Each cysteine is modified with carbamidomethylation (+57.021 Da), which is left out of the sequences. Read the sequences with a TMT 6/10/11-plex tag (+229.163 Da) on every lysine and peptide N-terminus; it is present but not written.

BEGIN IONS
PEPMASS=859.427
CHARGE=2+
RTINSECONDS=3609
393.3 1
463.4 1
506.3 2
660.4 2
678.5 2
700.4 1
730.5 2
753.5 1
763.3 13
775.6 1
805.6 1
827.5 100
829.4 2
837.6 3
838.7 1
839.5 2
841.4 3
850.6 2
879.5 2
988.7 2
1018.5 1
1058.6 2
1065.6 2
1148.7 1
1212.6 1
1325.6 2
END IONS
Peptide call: YLM(+15.99)GETQLCTTR
Assignment confidence: 0.90
Modified residues: oxidation on M3; Elemental formula: C69[13C]4H121N18[15N]O24S2; Calculated mass: 1716.8378 Da; Intensity explained: 5%; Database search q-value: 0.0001; Protein's organism: Homo sapiens; Residues whose order the peaks leave open: M3-E5, T6-R12
Ions assigned:
mz,ion
879.5,y7
506.3,b2
839.5,b5
393.3,b1

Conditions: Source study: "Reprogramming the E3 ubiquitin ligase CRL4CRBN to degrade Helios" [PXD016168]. The sample comes from Homo sapiens. Recorded for this sample: run type: fraction series; strain: Jurkat; material: cells; health: T-cell acute lymphoblastic leukemia cell line; time: 4 hours; tmt channels: vehicle (DMSO) x3, ALV1 1 µM, ALV2 1 µM; fraction: 19. Protease used: trypsin. Instrument and fragmentation method: Orbitrap Fusion Lumos, CID. Fragments were measured at unit resolution, so match them within 0.5 m/z.